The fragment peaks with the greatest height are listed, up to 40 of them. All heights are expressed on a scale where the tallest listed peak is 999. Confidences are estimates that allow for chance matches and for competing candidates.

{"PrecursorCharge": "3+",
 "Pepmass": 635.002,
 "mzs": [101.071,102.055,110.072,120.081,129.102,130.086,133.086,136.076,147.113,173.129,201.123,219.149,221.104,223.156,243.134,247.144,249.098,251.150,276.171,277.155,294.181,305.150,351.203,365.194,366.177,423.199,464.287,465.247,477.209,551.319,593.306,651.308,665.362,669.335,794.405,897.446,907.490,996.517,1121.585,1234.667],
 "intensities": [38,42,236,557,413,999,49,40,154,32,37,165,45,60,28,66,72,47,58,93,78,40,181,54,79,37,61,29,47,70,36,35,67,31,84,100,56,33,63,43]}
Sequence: VFVEH(+57.02)IDVLENSLGFK
P(correct): 40%
Alternatives: (+57.02)-VFVEHIDVLENSLGFK (prob. 20%); VFVE(+57.02)HIDVLENSLGFK (prob. 10%)
The doubt is over which residue is modified.
Neutral mass: 1901.984 Da
Identified fragments, taking the likeliest candidate:
mz,ion
102.055,E immonium
110.072,H immonium
120.081,F immonium
129.102,y1-H2O+
130.086,y1-NH3+
147.113,y1+
173.129,int SL-CO
201.123,int SL
219.149,a2+
243.134,int LE
247.144,b2+
276.171,y2-H2O+
277.155,y2-NH3+
294.181,y2+
351.203,y3+
423.199,int VEH(+57.02)
464.287,y4+
551.319,y5+
665.362,y6+
669.335,b5+
794.405,y7+
897.446,b7+
907.490,y8+
996.517,b8+
1121.585,y10+
1234.667,y11+

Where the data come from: Material from Rattus norvegicus was analysed. Recorded for this sample: method: nanoLC-MS/MS, data-dependent acquisition, label-free. Digestion of the proteins employed trypsin.